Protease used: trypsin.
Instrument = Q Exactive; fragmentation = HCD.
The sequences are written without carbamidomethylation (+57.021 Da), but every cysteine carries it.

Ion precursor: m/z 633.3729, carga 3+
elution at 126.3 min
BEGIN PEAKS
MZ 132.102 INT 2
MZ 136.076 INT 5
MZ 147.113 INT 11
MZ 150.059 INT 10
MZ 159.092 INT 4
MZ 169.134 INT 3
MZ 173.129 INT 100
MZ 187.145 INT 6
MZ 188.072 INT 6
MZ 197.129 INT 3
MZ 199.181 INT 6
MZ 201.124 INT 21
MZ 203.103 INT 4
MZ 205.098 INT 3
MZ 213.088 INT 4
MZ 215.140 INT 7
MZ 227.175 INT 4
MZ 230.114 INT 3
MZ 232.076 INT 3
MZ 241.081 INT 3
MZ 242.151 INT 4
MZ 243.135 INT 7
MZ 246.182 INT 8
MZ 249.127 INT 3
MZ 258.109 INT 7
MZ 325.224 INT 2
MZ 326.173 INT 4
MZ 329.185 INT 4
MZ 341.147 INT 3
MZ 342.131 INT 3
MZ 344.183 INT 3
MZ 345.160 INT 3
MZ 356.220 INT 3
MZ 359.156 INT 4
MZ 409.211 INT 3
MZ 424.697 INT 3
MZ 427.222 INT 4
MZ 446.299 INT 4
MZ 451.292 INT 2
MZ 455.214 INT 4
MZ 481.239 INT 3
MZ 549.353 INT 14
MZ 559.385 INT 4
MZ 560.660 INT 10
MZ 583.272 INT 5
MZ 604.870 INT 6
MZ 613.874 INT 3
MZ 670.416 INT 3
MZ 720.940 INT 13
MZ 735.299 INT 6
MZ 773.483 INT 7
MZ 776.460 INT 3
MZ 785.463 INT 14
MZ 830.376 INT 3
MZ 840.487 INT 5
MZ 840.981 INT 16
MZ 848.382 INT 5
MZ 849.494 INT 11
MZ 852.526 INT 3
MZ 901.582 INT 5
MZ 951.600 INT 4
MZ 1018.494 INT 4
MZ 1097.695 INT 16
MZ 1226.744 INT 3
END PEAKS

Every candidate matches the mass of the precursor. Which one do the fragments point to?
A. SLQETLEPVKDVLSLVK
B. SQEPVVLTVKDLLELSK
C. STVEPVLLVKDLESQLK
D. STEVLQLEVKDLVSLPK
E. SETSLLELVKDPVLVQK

Result: A, SLQETLEPVKDVLSLVK. Matching the b and y ions to the spectrum gives 17 for A, 1 for B, 1 for C, 1 for D and 1 for E.

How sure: near certain, 99%
Assigned peaks: 147.113 = y1 | 169.134 = internal PV-CO | 173.129 = a2 | 197.129 = internal PV | 201.124 = b2 | 215.140 = y4-NH3^2 | 230.114 = internal QE-CO | 242.151 = internal LQ | 243.135 = internal LE | 246.182 = y2 | 258.109 = internal QE | 325.224 = internal PVK | 326.173 = internal EPV | 329.185 = b3 | 341.147 = internal QET-H2O | 344.183 = internal ETL | 359.156 = internal QET | 446.299 = y4 | 451.292 = y8^2 | 549.353 = y10^2 | 559.385 = y5 | 604.870 = y11-H2O^2 | 613.874 = y11^2 | 670.416 = y12^2 | 720.940 = y13^2 | 773.483 = y7 | 776.460 = y14-H2O^2 | 785.463 = y14^2 | 840.487 = y15-H2O^2 | 840.981 = y15-NH3^2 | 849.494 = y15^2 | 901.582 = y8 | 1097.695 = y10 | 1226.744 = y11